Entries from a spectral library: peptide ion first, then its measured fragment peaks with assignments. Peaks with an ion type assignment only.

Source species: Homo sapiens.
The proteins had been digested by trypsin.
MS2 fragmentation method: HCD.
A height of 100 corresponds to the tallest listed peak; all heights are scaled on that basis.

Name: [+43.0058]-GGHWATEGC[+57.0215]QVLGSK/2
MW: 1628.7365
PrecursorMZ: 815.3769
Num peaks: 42
101.072 5 imm. Q
110.072 66 imm. H
129.103 14 y1-H2O
130.087 8 y1-NH3
133.044 5 imm. C(cam)
147.113 14 y1
159.092 5 imm. W
167.093 7 int(GH-CO)
195.088 7 int(GH)
216.135 5 y2-H2O
218.060 3 int(GC[+57.0215])
234.146 14 y2
267.121 52 a3
273.157 3 y3-H2O
289.098 6 int(C[+57.0215]Q)
291.168 32 y3
295.116 100 b3
296.152 6 int(HW-CO)
324.147 5 int(HW)
346.119 8 int(GC[+57.0215]Q)
381.169 3 int(GHW)
388.166 3 int(C[+57.0215]QV)
404.252 32 y4
453.201 15 a4
475.163 3 int(EGC[+57.0215]Q)
481.196 29 b4
503.321 10 y5
552.234 17 b5
631.381 4 y6
635.272 6 b6-H2O
653.282 6 b6
764.316 4 b7-H2O
782.326 7 b7
791.414 2 y7
839.348 6 b8
848.435 9 y8
977.478 5 y9
999.379 4 b9
1078.525 9 y10
1127.437 5 b10
1149.562 12 y11
1335.643 4 y12
Probability: 0.99

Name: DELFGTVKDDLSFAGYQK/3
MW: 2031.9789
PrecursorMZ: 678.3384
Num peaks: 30
120.082 31 imm. F
129.103 33 y1-H2O
130.087 4 y1-NH3
136.077 34 imm. Y
147.114 8 y1
207.114 27 int(SF-CO)
217.083 56 a2
235.109 18 int(SF)
245.078 100 b2
257.162 9 y2-H2O
258.146 13 y2-NH3
275.173 7 y2
288.135 4 int(FGT-H2O)
292.131 9 int(YQ)
306.147 4 int(FGT)
358.163 19 b3
438.239 7 y3
495.258 28 y4
566.297 35 y5
636.316 4 y11 2+
713.366 16 y6
800.399 25 y7
829.420 3 y15-H2O 2+
838.423 12 y15 2+
895.469 7 y8-H2O
913.482 4 y8
1028.510 8 y9
1120.516 6 b10
1143.540 12 y10
1271.625 9 y11
Probability: 0.99

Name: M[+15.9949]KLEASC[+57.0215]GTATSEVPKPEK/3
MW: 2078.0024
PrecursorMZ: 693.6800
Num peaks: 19
129.103 34 y1-H2O
130.087 7 y1-NH3
147.114 15 y1
373.211 73 y3
457.258 6 y8 2+
488.719 11 b9-H2O 2+
501.309 5 y4
507.782 15 y9 2+
543.302 13 y10 2+
598.360 100 y5
622.336 30 y12 2+
687.678 18 prec-H2O 3+
688.012 30 prec-NH3 3+
697.429 28 y6
826.476 21 y7
836.368 41 b7
913.509 54 y8
1014.555 40 y9
1085.593 13 y10
Probability: 0.99